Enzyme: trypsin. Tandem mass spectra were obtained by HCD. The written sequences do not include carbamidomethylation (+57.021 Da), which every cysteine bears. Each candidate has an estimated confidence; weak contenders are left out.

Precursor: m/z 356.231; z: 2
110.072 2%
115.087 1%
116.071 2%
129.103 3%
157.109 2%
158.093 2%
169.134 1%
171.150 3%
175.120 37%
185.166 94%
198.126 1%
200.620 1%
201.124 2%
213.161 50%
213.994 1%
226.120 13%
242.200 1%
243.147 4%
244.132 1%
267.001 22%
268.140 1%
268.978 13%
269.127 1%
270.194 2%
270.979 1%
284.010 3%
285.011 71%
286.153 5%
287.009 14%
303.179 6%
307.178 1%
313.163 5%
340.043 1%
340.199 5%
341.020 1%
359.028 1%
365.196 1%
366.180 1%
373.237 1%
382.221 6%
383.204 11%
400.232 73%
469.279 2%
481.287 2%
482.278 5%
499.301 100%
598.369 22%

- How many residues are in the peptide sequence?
  6 residues long.

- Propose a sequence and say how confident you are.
  IVVPQR
P(correct): 0.99

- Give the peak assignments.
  [(157.11, "y_1-H2O"), (158.09, "y_1-NH3"), (175.12, "y_1"), (185.17, "a_2"), (198.13, "internal PQ-CO"), (213.16, "b_2"), (226.12, "internal PQ"), (286.15, "y_2-NH3"), (303.18, "y_2"), (382.22, "y_3-H2O"), (383.20, "y_3-NH3"), (400.23, "y_3"), (481.29, "y_4-H2O"), (482.28, "y_4-NH3"), (499.30, "y_4"), (598.37, "y_5")]

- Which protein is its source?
  Protein spinster homolog 1 (SPNS1, Q9H2V7), residues 510 to 515.

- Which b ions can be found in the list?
  b2.

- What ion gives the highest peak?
  m/z 499.301 is labelled y_4, which refers to the last 4 residues (VPQR), charge 1+.

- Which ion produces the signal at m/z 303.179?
  Peak m/z 303.179 -> y_2: the last 2 residues (QR), charge 1+.